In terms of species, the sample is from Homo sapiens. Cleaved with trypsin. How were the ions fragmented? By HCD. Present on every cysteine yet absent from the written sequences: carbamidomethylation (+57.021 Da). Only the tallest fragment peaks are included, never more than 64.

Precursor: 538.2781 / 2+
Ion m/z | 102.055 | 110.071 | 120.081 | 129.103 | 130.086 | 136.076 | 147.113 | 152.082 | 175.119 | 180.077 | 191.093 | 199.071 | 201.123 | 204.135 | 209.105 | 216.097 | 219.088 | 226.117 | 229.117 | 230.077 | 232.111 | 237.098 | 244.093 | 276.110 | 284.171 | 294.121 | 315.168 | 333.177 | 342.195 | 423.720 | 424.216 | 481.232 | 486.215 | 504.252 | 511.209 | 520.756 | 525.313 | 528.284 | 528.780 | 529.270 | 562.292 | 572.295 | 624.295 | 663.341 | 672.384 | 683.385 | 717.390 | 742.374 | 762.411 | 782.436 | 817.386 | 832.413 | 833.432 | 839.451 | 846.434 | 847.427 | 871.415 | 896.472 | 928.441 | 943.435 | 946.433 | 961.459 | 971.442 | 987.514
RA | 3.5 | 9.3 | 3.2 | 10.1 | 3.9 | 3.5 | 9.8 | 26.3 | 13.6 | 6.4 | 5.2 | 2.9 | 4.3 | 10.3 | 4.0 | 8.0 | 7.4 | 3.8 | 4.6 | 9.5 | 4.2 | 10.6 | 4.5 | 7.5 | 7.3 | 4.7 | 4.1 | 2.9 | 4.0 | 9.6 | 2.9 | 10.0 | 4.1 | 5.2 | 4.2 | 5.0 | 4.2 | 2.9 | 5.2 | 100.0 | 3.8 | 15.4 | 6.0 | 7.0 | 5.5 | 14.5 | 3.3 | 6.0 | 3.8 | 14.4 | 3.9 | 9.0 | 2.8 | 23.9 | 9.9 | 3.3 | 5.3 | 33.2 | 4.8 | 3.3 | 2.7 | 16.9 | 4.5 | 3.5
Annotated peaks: 147.11: y1 +K, 204.14: y2 +G, 333.18: y3 +E, 717.39: y6 +LRD, 846.43: y7 +E, 423.72: y7++, 961.46: y8 +D, 481.23: y8++, 229.12: b2 +LD, 742.37: b6, 871.42: b7 +E, 928.44: b8 +G, 129.10: y1-H2O, 130.09: y1-NH3, 315.17: y3-H2O, 201.12: a2, 102.06: imm E
Proposed sequence: LDELRDEGK isolated at M+1
Match probability: 80%
Not ruled out: -
Observed mass: 1074.542 Da (M+1 peak)
Looks chimeric with: (+42.01)-HGGPLPYHR/2 at m/z 538.28, with 175.12: y1, 237.10: b2, 294.12: b3, 572.30: y4, 782.44: y6, 839.45: y7, 896.47: y8